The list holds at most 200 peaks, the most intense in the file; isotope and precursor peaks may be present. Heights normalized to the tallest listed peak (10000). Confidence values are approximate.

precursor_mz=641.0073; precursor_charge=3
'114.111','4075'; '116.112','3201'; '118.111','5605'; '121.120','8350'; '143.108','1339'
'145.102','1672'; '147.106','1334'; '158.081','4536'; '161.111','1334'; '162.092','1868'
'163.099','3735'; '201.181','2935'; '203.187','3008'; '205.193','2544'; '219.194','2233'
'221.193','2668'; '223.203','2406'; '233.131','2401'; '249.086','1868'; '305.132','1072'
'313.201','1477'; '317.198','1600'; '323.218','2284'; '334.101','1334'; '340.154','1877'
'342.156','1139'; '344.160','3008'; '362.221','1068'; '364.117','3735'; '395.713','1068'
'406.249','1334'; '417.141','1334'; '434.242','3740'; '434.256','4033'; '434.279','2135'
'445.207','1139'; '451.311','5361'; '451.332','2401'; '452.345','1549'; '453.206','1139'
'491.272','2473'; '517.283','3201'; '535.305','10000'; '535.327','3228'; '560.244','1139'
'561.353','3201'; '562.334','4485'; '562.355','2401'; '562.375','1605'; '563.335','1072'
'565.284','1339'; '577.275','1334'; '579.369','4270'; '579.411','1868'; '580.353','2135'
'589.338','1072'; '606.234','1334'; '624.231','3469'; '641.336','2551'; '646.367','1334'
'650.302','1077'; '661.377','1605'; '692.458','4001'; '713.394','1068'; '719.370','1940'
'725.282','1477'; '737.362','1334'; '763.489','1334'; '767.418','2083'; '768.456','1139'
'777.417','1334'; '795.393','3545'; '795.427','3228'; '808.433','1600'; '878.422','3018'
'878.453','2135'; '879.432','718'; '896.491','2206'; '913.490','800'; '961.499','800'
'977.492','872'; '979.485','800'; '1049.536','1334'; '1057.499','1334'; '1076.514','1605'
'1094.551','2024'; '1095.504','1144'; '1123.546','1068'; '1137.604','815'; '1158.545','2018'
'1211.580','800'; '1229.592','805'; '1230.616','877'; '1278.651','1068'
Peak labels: 535.305 [b2]; 121.120 [tag reporter]; 118.111 [tag reporter]; 451.311 [y1]; 579.369 [y2]; 114.111 [tag reporter]; 434.256 [b1]; 692.458 [y3]; 364.117 [int. TM[Oxidation]D]; 624.231 [int. PYTM[Oxidation]D]; 795.427 [b4]; 116.112 [tag reporter]; 517.283 [b2-H2O]; 878.453 [b5-H2O]; 767.418 [a4]; 1158.545 [b7]; 763.489 [y4]; 777.417 [b4-H2O]; 1278.651 [b9-CH4SO]
Candidates, best first:
  [iTRAQ8plex]-ETPYTM[Oxidation]DAIQK[iTRAQ8plex]	0.99
Elemental formula: C70[13C]14H137N19[15N]2O27S
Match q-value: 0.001
Protein: Dystrophin (DMD, A0ABI7Z5W7)
Location: 2600-2610
Organism: Felis catus
Measured neutral mass: 1920.000 Da
Stretches of unproven order: P3-Y4, T5-D7

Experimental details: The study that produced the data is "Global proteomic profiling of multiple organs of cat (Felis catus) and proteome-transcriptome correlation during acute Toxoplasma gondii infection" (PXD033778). The sample is from Felis catus. Cats were orally infected with Toxoplasma gondii PRU cysts or given PBS, and six organs were harvested on day 7 post-infection. iTRAQ 8-plex proteomics compared infected and control cats in each organ. Sample conditions: time: 7 days post-infection. Protein cleavage by trypsin. The spectra were recorded on TripleTOF 5600.